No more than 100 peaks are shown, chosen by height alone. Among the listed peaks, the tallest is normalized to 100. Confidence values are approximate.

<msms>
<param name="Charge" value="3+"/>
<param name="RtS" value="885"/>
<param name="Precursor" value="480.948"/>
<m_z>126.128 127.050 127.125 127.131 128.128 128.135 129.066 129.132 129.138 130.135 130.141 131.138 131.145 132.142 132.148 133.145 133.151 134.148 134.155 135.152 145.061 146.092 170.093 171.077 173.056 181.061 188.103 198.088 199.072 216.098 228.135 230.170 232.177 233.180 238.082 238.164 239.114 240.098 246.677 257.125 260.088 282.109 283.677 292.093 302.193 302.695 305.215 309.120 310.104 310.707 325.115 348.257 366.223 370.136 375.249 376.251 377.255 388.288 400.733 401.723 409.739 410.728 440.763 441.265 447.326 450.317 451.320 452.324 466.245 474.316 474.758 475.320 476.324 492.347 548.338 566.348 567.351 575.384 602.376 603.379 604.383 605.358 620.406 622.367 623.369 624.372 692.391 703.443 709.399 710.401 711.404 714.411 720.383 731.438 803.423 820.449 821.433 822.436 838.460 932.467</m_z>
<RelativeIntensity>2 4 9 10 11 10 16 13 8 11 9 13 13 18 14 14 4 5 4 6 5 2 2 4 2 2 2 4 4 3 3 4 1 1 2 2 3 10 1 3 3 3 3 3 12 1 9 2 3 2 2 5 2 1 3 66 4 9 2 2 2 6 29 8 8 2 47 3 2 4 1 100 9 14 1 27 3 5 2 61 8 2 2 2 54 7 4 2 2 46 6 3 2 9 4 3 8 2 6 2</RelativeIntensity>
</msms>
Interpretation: [TMTpro]-AVQQSGDK[TMTpro]
P(correct): 99%
Other contenders: nothing close
PTMs: a TMTpro tag on the N-terminus and a TMTpro tag on K8
Chemical formula: C49[13C]14H107N13[15N]4O20
Calculated mass: 1439.8229 Da
Explained intensity: 80%
Bond coverage: 7 of 7
Protein: UPF0729 protein C18orf32 homolog (Q91WE4)
Taxon: Mus musculus
Measured neutral mass: 1439.822 Da
Order not shown by the fragments: none
Peaks accounted for:
126.13: tag reporter
127.05: internal SG-H2O
127.13: tag reporter
127.13: tag reporter
128.13: tag reporter
128.14: tag reporter
129.13: tag reporter
129.14: tag reporter
130.14: tag reporter
130.14: tag reporter
131.14: tag reporter
131.15: tag reporter
132.14: tag reporter
132.15: tag reporter
133.15: tag reporter
133.15: tag reporter
134.15: tag reporter
134.16: tag reporter
135.15: tag reporter
145.06: internal SG
173.06: internal GD
188.10: internal QS-CO
198.09: internal QS-H2O
216.10: internal QS
228.14: internal VQ
257.13: internal QQ
260.09: internal SGD
283.68: y2++
305.22: whole tag
348.26: a1
376.25: b1
377.26: b1 13C
410.73: y5-H2O++
447.33: a2
451.32: y1
452.32: y1 13C
474.76: y6-H2O++
475.32: b2
476.32: b2 13C
548.34: y2-H2O
566.35: y2
567.35: y2 13C
575.38: a3
603.38: b3
604.38: b3 13C
605.36: y3-H2O
623.37: y3
624.37: y3 13C
692.39: y4-H2O
703.44: a4
710.40: y4
711.40: y4 13C
714.41: b4-NH3
731.44: b4
820.45: y5-H2O
821.43: y5-NH3
822.44: y5-NH3 13C
838.46: y5

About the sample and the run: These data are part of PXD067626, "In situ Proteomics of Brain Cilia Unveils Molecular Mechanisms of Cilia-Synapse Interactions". The material is from Mus musculus. Conditions of this sample: extract: streptavidin-enriched biotinylated proteins; fraction: fraction 5. The digest was prepared with trypsin. Acquired with HCD fragmentation.